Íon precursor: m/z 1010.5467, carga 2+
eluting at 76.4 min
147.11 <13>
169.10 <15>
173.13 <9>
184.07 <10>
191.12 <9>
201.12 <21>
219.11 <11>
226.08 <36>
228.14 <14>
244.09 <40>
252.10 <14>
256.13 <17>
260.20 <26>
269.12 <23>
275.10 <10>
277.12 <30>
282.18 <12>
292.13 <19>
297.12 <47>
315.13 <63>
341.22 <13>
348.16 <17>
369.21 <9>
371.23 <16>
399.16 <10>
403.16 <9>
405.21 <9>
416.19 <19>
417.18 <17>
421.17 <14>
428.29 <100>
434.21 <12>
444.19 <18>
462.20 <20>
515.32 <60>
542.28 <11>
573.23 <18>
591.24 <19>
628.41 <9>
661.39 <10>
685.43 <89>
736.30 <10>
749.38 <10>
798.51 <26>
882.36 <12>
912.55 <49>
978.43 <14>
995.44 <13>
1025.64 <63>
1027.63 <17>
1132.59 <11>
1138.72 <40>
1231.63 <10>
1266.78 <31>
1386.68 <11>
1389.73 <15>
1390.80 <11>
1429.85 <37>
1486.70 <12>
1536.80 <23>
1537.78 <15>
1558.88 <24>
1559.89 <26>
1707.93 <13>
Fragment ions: 147.11 = y1, 260.20 = y2, 428.29 = y4, 515.32 = y5, 628.41 = y6, 685.43 = y7, 798.51 = y8, 912.55 = y9, 1025.64 = y10, 1138.72 = y11, 1266.78 = y12, 1429.85 = y13, 1558.88 = y14, 244.09 = b2, 315.13 = b3, 462.20 = b4, 591.24 = b5, 882.36 = b7, 995.44 = b8, 226.08 = b2-H2O, 297.12 = b3-H2O, 444.19 = b4-H2O, 573.23 = b5-H2O, 736.30 = b6-H2O, 978.43 = b8-NH3, 434.21 = a4, 169.10 = int PA, 173.13 = int LS-CO, 191.12 = int AF-CO, 201.12 = int LS, 219.11 = int AF, 228.14 = int IN, 256.13 = int SPA, 277.12 = int FE, 282.18 = int PAL, 292.13 = int YQ, 341.22 = int IIN, 348.16 = int AFE, 369.21 = int LSPA, 371.23 = int IGLS, 403.16 = int EYQ-H2O, 405.21 = int YQI, 421.17 = int EYQ, 1559.89 = y14 iso1
Proposed peptide: ENAFEYQIINIGLSPALK
Assignment confidence: confident
Also possible: none in contention
PTMs: none; Molecular formula: C93H146N22O28; Matched intensity: 81%; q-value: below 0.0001; Precursor neutral mass: 2019.079 Da

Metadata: Digestion was done with trypsin. Fragmented by HCD.